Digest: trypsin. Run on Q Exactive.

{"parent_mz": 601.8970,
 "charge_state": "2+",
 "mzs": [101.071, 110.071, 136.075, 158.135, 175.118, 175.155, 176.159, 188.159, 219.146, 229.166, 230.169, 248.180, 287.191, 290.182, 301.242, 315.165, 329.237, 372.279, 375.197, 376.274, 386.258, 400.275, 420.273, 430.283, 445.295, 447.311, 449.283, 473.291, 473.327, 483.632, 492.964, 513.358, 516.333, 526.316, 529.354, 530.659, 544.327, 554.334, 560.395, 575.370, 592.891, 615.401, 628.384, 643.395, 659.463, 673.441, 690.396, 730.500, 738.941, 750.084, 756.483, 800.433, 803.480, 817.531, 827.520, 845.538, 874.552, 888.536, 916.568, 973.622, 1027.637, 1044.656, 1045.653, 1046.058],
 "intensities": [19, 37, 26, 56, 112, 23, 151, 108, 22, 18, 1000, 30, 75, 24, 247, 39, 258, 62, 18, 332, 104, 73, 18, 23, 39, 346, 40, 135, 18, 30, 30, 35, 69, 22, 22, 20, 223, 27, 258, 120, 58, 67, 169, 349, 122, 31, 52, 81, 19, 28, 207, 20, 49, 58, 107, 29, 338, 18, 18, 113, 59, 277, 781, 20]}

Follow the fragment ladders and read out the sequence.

Neutral precursor mass: 1201.779 Da, from m/z 601.8970 at charge 2+.

y series, C-terminal residue first, counted from water plus a proton (19.018):
y1 376.274: +357.256 = K(+229.16)
y2 447.311: +71.037 = A
y3 560.395: +113.084 = L/I
y4 659.463: +99.068 = V
y5 730.500: +71.037 = A
y6 817.531: +87.031 = S
y7 874.552: +57.021 = G
Difference between MH+ and the last y ion: 328.23 = V with the terminal +229.16

The b-ion series, read from the N-terminus, with a start of 1.007 (one proton):
b1 329.237: +328.230 = V with the terminal +229.16
b2 386.258: +57.021 = G
b3 473.291: +87.033 = S
b4 544.327: +71.036 = A
b5 643.395: +99.068 = V
b6 756.483: +113.088 = L/I
b7 827.520: +71.037 = A
Last b ion to whole peptide (MH+, less water): 357.26 = K(+229.16)

With a calculated mass of 1201.780 Da, (tmt)-VGSAVIAK(tmt) is the matched peptide. These steps cannot tell L from I.

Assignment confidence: 99%
Explained peaks:
m/z 230.17: intact tag
m/z 301.24: a1
m/z 315.17: GSAV internal
m/z 329.24: b1
m/z 376.27: y1
m/z 386.26: b2
m/z 430.28: y2-NH3
m/z 445.30: a3
m/z 447.31: y2
m/z 473.29: b3
m/z 516.33: a4
m/z 526.32: b4-H2O
m/z 544.33: b4
m/z 560.40: y3
m/z 592.89: prec-H2O++
m/z 615.40: a5
m/z 643.40: b5
m/z 659.46: y4
m/z 730.50: y5
m/z 756.48: b6
m/z 817.53: y6
m/z 827.52: b7
m/z 874.55: y7